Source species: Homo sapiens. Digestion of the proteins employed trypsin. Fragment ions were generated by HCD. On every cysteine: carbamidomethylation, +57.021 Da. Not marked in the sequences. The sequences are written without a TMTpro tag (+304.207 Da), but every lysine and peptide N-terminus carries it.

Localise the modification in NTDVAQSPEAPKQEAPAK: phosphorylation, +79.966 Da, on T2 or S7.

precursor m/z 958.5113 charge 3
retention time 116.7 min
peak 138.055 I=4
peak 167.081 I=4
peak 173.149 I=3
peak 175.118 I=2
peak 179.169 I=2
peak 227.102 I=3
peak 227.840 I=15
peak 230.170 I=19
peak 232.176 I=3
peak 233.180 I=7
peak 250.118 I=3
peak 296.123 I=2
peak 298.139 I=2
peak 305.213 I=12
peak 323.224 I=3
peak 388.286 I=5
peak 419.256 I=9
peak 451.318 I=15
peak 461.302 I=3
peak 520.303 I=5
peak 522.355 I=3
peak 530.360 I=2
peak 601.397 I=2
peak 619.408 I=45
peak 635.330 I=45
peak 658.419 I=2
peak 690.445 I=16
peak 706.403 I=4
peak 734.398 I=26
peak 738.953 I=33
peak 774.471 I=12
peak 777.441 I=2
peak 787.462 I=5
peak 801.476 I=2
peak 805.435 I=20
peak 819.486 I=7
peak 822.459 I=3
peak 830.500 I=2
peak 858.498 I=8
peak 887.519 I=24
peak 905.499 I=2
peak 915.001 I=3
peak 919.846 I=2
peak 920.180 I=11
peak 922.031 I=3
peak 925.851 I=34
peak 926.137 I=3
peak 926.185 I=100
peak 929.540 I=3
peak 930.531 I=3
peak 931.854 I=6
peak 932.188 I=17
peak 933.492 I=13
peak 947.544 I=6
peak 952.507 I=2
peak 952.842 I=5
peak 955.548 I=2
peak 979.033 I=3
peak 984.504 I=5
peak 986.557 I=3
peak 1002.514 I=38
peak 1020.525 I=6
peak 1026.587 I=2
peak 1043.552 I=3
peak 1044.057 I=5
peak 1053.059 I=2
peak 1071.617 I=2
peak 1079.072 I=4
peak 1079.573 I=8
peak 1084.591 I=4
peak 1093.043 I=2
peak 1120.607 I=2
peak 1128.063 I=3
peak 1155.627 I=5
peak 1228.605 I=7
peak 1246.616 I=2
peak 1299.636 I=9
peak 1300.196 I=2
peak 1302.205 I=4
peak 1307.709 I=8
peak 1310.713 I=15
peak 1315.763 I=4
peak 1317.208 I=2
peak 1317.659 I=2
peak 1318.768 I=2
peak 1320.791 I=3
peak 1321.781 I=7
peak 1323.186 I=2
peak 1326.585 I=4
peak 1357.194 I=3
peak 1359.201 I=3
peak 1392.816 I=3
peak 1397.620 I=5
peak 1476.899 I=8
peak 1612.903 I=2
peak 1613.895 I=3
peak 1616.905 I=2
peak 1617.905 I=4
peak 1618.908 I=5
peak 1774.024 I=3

The modification is located at S7, i.e. NTDVAQS[Phospho]PEAPKQEAPAK. Agreement with b3 at 635.330, b4 at 734.398 and b5 at 805.435 is found for S7 but not for T2.

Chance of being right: 0.99
Fragment ions:
  926.19 prec-H3PO4+++ 13C
  619.41 y3
  635.33 b3
  1002.51 b7-H3PO4
  925.85 prec-H3PO4+++
  738.95 y8++
  734.40 b4
  887.52 y11++
  805.44 b5
  690.45 y4
  451.32 y1
  933.49 b6
  305.21 tag ion
  774.47 y9++
  1299.64 b10-H3PO4
  419.26 b1
  858.50 internal PKQEA
  1079.57 b15-H3PO4++ 13C
  1476.90 y8
  819.49 y5
  1228.61 b9-H3PO4
  947.54 y6
  1397.62 b10
  520.30 b2
  952.84 prec-NH3+++
  787.46 internal PKQE
  1044.06 b14-H3PO4++ 13C
  706.40 a4
  1326.59 b9
  1079.07 b15-H3PO4++
  1774.02 y11
  522.36 y2
  922.03 y12-H3PO4++
  915.00 b12-H3PO4++
  929.54 y6-H2O
  979.03 b13-H3PO4++
  1128.06 b15++
  1043.55 b14-H3PO4++
  227.10 internal PE
  952.51 prec-H2O+++
  905.50 a6
  601.40 y3-H2O
  658.42 internal PKQ
  777.44 a5
  530.36 internal PK
  801.48 y5-H2O
  955.55 internal PEAPKQ
  298.14 internal PEA